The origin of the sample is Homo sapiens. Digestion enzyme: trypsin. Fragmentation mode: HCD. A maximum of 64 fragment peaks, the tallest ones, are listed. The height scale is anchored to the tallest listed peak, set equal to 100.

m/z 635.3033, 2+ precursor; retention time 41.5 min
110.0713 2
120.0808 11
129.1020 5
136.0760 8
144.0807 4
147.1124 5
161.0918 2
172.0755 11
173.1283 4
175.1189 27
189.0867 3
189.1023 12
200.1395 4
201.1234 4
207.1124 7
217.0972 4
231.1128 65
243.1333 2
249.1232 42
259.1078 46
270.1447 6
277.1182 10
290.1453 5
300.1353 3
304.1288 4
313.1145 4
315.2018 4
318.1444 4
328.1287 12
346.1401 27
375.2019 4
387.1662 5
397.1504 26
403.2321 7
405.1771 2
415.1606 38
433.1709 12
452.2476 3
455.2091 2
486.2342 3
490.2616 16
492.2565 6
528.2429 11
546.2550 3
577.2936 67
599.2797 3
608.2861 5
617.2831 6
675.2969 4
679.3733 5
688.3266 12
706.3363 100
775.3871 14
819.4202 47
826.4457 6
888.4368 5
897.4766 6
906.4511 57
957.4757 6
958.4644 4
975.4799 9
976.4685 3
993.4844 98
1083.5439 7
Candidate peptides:
1) [+42.0106]-SFSSLESSLDR - 0.99
Formula: C53H84N14O22
Monoisotopic mass: 1268.5885 Da
Mass error: +2.8 ppm
Explained intensity: 65%
Organism: Homo sapiens
Observed mass: 1268.592 Da
Assignments:
110.0713 2 ?
120.0808 11 F immonium
129.1020 5 ?
136.0760 8 ?
144.0807 4 ?
147.1124 5 ?
161.0918 2 ?
172.0755 11 ?
173.1283 4 int SL-CO
175.1189 27 y1
189.0867 3 ?
189.1023 12 ?
200.1395 4 ?
201.1234 4 int SL
207.1124 7 ?
217.0972 4 ?
231.1128 65 ?
243.1333 2 int LE
249.1232 42 a2
259.1078 46 b2-H2O
270.1447 6 ?
277.1182 10 b2
290.1453 5 y2
300.1353 3 ?
304.1288 4 ?
313.1145 4 ?
315.2018 4 ?
318.1444 4 ?
328.1287 12 ?
346.1401 27 b3-H2O
375.2019 4 ?
387.1662 5 ?
397.1504 26 ?
403.2321 7 y3
405.1771 2 ?
415.1606 38 ?
433.1709 12 b4-H2O
452.2476 3 ?
455.2091 2 ?
486.2342 3 ?
490.2616 16 y4
492.2565 6 ?
528.2429 11 ?
546.2550 3 b5-H2O
577.2936 67 y5
599.2797 3 ?
608.2861 5 ?
617.2831 6 ?
675.2969 4 b6-H2O
679.3733 5 ?
688.3266 12 y6-H2O
706.3363 100 y6
775.3871 14 ?
819.4202 47 y7
826.4457 6 ?
888.4368 5 y8-H2O
897.4766 6 ?
906.4511 57 y8
957.4757 6 ?
958.4644 4 ?
975.4799 9 y9-H2O
976.4685 3 ?
993.4844 98 y9
1083.5439 7 ?